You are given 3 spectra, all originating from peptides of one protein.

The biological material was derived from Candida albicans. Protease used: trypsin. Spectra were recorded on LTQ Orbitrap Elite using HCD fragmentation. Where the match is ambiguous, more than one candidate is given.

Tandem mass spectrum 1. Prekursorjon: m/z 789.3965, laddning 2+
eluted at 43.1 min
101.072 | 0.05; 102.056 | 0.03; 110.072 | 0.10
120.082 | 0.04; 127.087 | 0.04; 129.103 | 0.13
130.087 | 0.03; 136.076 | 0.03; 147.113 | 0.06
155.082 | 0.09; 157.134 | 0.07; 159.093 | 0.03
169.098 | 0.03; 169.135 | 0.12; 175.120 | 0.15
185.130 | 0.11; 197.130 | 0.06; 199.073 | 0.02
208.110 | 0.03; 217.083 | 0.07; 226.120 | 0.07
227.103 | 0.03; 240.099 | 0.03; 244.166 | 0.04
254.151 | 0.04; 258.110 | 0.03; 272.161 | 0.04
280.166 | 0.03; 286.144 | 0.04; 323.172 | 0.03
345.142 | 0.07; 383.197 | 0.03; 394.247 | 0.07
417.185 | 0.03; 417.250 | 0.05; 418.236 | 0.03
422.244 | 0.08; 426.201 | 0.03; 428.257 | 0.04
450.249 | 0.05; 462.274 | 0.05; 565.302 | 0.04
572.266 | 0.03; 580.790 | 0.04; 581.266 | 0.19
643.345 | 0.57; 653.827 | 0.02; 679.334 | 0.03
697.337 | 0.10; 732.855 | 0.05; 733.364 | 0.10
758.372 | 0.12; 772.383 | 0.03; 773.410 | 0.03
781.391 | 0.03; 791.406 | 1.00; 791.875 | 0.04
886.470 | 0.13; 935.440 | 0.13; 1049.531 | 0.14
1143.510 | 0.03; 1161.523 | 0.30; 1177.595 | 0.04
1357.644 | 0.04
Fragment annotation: Q immonium at 101.072, E immonium at 102.056, Y immonium at 136.076, a2 at 157.134, y1 at 175.120, b2 at 185.130, internal-SE-H2O at 199.073, internal-SE at 217.083, internal-PE at 227.103, internal-EQ-H2O at 240.099, a3 at 244.166, b3-H2O at 254.151, internal-EQ at 258.110, b3 at 272.161, internal-SEQ at 345.142, b4-H2O at 383.197, y3 at 417.250, y9-NH3²⁺ at 580.790, y5 at 643.345, y10²⁺ at 653.827, y11²⁺ at 697.337, y12²⁺ at 732.855, y6 at 758.372, y7 at 886.470, y8 at 1049.531, y9 at 1177.595
Proposed sequence: LASEQYKDPELER
Confidence: firm

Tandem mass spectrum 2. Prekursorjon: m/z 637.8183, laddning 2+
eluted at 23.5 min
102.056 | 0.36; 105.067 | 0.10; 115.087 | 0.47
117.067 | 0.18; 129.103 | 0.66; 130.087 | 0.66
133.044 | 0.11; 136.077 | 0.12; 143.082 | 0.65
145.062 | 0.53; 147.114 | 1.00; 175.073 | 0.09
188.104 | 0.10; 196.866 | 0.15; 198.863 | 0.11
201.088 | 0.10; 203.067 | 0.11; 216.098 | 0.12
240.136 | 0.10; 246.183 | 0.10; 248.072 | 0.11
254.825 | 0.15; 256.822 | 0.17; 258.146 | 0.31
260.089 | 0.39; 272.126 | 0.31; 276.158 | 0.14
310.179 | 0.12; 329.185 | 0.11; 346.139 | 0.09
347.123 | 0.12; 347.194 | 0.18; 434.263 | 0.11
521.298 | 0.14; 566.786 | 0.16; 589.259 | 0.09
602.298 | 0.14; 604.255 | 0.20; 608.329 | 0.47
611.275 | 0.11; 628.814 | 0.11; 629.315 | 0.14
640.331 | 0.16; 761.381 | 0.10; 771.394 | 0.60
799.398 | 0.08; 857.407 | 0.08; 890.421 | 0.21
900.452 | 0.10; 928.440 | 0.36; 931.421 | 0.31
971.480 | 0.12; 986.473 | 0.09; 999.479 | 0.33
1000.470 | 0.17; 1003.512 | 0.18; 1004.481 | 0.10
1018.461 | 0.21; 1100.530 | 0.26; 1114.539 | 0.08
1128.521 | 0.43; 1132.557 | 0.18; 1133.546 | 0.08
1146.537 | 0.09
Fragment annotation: E immonium at 102.056, a2 at 115.087, y1-H2O at 129.103, y1-NH3 at 130.087, b2 at 143.082, y1 at 147.114, internal-AE at 201.088, y2-H2O at 258.146, b3 at 272.126, y2 at 276.158, y3-H2O at 329.185, y3 at 347.194, y9²⁺ at 566.786, y10²⁺ at 602.298, parent-H2O²⁺ at 628.814, parent-H2O²⁺ 13C at 629.315, y6 at 761.381, b7 at 799.398, y7 at 890.421, a8 at 900.452, b8 at 928.440, a9 at 971.480, y8-NH3 at 986.473, b9 at 999.479, y8 at 1003.512, a10 at 1100.530, y9-H2O at 1114.539, b10 at 1128.521, y9 at 1132.557
Proposed sequence: AAELEREEAEK
Confidence: firm

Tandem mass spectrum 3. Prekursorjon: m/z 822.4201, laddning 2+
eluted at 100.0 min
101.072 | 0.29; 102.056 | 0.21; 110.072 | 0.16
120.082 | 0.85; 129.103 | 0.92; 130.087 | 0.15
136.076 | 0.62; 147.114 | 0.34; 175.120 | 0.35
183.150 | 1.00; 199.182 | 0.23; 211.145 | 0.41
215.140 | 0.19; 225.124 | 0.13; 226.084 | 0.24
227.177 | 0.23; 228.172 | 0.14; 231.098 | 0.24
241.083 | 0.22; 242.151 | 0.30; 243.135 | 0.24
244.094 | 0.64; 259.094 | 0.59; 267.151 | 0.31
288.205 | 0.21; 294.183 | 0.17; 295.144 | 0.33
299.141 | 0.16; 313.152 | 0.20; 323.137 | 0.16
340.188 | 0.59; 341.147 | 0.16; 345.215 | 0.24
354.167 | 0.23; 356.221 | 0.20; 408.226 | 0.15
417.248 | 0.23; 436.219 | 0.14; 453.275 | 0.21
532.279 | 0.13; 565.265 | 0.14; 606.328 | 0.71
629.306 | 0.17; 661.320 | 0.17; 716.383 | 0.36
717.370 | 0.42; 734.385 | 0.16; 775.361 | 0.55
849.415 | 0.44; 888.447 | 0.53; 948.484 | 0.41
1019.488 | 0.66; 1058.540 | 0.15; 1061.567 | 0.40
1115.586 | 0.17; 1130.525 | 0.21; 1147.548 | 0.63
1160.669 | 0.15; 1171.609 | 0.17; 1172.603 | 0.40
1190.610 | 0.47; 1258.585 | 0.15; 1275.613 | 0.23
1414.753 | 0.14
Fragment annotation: Q immonium at 101.072, a1 at 102.056, F immonium at 120.082, y1-H2O at 129.103, y1-NH3 at 130.087, y1 at 147.114, b2-H2O at 226.084, b2 at 244.094, y2 at 294.183, a3 at 313.152, b3-H2O at 323.137, internal-PIE at 340.188, b3 at 341.147, internal-IEL at 356.221, b4-H2O at 436.219, internal-PIEL at 453.275, b5-H2O at 565.265, y5 at 606.328, y6-H2O at 716.383, y6 at 734.385, y7 at 849.415, y8 at 948.484, y9 at 1061.567, y10-H2O at 1172.603, y10 at 1190.610
Proposed sequence: ENPIELVDQPSQFK
Confidence: firm

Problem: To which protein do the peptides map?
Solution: Slk19p (KER1, Q5ADT0).

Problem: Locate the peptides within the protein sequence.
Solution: ENPIELVDQPSQFK (230-243), AAELEREEAEK (742-752), LASEQYKDPELER (809-821).

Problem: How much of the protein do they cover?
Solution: 38 of 1197 residues, which is 3%.